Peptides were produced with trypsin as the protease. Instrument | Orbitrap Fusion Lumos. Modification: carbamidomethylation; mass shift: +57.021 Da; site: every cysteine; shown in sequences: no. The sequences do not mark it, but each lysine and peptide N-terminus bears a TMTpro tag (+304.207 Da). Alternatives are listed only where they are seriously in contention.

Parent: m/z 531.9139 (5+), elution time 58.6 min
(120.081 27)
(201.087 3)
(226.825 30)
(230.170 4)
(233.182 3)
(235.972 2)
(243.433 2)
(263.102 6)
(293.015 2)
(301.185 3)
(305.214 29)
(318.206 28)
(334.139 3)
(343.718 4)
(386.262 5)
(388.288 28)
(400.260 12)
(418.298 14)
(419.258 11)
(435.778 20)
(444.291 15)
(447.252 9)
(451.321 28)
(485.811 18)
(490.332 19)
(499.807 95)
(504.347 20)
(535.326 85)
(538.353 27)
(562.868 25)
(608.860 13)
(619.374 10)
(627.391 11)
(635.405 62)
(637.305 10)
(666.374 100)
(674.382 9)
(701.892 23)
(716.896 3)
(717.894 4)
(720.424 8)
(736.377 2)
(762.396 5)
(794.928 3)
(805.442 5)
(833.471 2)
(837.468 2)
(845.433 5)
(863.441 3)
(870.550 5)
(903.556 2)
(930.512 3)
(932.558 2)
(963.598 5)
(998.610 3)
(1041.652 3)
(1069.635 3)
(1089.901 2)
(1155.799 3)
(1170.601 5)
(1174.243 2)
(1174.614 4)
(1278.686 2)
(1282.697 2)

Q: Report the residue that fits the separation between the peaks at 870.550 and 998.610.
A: Between the peaks lies a gap of 128.060, matching glutamine (Q), for which the residue mass is 128.059.

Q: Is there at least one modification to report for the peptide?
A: No.

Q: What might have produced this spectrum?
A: RGPAIAQAFDAEGKPSK (confident)

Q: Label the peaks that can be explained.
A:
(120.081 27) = F immonium
(201.087 3) = int AE
(226.825 30) = ?
(230.170 4) = ?
(233.182 3) = ?
(235.972 2) = ?
(243.433 2) = ?
(263.102 6) = int FD
(293.015 2) = ?
(301.185 3) = ?
(305.214 29) = intact tag
(318.206 28) = y_3++
(334.139 3) = int AFD
(343.718 4) = b_4++
(386.262 5) = ?
(388.288 28) = ?
(400.260 12) = b_5++
(418.298 14) = ?
(419.258 11) = ?
(435.778 20) = b_6++
(444.291 15) = ?
(447.252 9) = ?
(451.321 28) = y_1
(485.811 18) = ?
(490.332 19) = int GK
(499.807 95) = b_7++
(504.347 20) = ?
(535.326 85) = b_8++
(538.353 27) = y_2
(562.868 25) = y_5++
(608.860 13) = b_9++
(619.374 10) = int EGK
(627.391 11) = y_6++
(635.405 62) = y_3
(637.305 10) = ?
(666.374 100) = b_10++
(674.382 9) = b_14+++
(701.892 23) = b_11++
(716.896 3) = ?
(717.894 4) = ?
(720.424 8) = y_8++
(736.377 2) = ?
(762.396 5) = ?
(794.928 3) = b_13++
(805.442 5) = ?
(833.471 2) = ?
(837.468 2) = ?
(845.433 5) = ?
(863.441 3) = ?
(870.550 5) = b_6
(903.556 2) = ?
(930.512 3) = ?
(932.558 2) = ?
(963.598 5) = ?
(998.610 3) = b_7
(1041.652 3) = ?
(1069.635 3) = ?
(1089.901 2) = ?
(1155.799 3) = ?
(1170.601 5) = ?
(1174.243 2) = ?
(1174.614 4) = ?
(1278.686 2) = ?
(1282.697 2) = ?